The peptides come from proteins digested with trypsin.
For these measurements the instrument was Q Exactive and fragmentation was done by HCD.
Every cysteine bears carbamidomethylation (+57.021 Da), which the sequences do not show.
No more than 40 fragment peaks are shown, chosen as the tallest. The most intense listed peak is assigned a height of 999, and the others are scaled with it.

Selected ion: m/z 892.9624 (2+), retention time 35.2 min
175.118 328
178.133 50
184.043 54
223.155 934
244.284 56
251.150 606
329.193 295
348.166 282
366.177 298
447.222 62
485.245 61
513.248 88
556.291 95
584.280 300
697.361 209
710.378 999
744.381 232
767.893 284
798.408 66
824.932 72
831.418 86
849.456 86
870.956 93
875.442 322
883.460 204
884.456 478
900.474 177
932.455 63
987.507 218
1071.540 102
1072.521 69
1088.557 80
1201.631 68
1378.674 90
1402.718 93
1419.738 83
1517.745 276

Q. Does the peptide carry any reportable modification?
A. No, nothing to report.

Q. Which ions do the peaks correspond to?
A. y1 (175.118), y3 (329.193), y9 (900.474), y10 (987.507), y11 (1088.557), y12 (1201.631), y14 (1419.738), y14²⁺ (710.378), y15²⁺ (767.893), b2 (251.150), b3 (366.177), b4 (513.248), b5 (584.280), b6 (697.361), b7 (798.408), y9-NH3 (883.460), y10-H2O²⁺ (485.245), y11-NH3 (1071.540), y14-NH3 (1402.718), y15-NH3 (1517.745), b3-H2O (348.166), b10-H2O²⁺ (556.291), a2 (223.155), precursor-NH3²⁺ (884.456), int IDFA (447.222)

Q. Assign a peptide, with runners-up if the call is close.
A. HIDFALTSPFGGGRPGR (99%)

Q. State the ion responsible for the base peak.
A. The peak at m/z 710.378 comes from y14²⁺, that is, the last 14 residues (FALTSPFGGGRPGR), charge 2+.